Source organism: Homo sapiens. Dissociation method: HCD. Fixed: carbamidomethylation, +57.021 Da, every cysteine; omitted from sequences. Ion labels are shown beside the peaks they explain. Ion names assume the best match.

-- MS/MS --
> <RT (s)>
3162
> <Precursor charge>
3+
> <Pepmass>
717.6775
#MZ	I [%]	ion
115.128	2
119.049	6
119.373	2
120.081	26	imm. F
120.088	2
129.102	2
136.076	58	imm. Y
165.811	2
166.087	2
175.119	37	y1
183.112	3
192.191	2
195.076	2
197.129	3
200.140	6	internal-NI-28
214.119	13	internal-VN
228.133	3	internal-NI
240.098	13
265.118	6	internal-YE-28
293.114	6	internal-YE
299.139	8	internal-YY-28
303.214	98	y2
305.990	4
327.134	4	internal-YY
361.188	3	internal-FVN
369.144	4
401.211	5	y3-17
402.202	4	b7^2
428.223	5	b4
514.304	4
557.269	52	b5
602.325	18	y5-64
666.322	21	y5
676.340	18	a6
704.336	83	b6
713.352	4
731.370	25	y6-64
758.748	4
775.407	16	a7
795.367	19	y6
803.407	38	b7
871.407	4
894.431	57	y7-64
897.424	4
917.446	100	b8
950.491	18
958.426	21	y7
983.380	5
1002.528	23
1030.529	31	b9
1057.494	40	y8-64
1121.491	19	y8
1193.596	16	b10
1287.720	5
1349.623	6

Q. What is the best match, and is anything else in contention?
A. RAAEEFVNIYYETM[+15.9949]DKR
P(correct): 99%
Not ruled out: none close

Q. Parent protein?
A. NTF2-related export protein 2 (NXT2, Q9NPJ8), residues 16 to 32.

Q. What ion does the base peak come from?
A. The annotation at m/z 917.446 is b8, which stands for the first 8 residues (RAAEEFVN), charge 1+.

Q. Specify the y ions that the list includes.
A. y1, y2, y5, y6, y7 and y8.